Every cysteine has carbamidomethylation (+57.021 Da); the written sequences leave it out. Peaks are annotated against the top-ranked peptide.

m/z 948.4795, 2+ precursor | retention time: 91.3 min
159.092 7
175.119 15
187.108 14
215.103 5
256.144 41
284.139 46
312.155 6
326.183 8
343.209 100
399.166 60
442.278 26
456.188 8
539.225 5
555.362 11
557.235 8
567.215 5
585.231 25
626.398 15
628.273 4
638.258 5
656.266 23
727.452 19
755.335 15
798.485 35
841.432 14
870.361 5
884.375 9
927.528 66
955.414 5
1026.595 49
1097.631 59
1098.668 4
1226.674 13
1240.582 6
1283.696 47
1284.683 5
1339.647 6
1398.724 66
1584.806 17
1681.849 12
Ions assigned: 159.09 (immonium W), 175.12 (y1), 187.11 (a2), 215.10 (b2), 256.14 (int PW-28), 284.14 (int PW), 312.16 (b3), 326.18 (y3-17), 343.21 (y3), 399.17 (int PWD), 442.28 (y4), 456.19 (int PWDG), 555.36 (y5), 585.23 (int PWDGE), 626.40 (y6), 656.27 (int PWDGEA), 727.45 (y7), 798.49 (y8), 841.43 (y16^2), 870.36 (b8), 927.53 (y9), 1026.60 (y10), 1097.63 (y11), 1226.67 (y12), 1283.70 (y13), 1398.72 (y14), 1584.81 (y15), 1681.85 (y16)
Peptide: DVPWDGEAVEATALVPAR, confident, 99%
Formula: C84H130N22O28 | Precursor mass error: +1.0 ppm | Explained intensity: 91% | Measured neutral mass: 1894.944 Da

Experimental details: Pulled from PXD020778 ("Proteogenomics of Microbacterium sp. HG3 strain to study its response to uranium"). Source species: Microbacterium sp. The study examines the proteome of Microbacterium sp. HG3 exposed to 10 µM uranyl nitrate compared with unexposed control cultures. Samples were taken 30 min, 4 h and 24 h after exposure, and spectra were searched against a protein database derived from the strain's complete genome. Conditions of this sample: strain: HG3. Protease used: trypsin. Mass spectrometer: Q Exactive HF.